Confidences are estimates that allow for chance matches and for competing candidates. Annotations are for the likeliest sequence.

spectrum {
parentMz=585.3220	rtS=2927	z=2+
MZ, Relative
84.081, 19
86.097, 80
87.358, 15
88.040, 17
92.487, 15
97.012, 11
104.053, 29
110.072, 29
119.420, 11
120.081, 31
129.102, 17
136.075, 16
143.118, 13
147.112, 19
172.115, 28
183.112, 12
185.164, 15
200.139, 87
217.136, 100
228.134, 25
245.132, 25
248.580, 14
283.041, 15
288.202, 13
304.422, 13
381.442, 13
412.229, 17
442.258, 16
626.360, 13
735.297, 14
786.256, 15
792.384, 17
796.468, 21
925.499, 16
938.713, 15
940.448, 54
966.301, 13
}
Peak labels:
m/z 147.112: y1 +K
m/z 412.229: y3 +HQ
m/z 626.360: y5 +TL
m/z 796.468: y7 +GL
m/z 925.499: y8 +E
m/z 245.132: b2 +ML
m/z 129.102: y1-H2O
m/z 217.136: a2
m/z 84.081: immonium K-NH3
m/z 86.097: immonium L/I
m/z 104.053: immonium M
m/z 110.072: immonium H
Candidates:
- MLEGLTLHQK (0.99)
Molecular formula: C51H88N14O15S | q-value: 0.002 | Source protein: Glutathione S-transferase rho (LOC115579343, A0A671U273) | Protein's organism: Sparus aurata | Measured neutral mass: 1168.629 Da | Stretches of unproven order: M1-L2, G4-L5, T6-L7, H8-Q9

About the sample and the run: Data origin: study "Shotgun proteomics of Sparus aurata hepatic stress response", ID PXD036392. The sample is from Sparus aurata. Peptides were generated by digestion with trypsin. Which instrument? Q Exactive.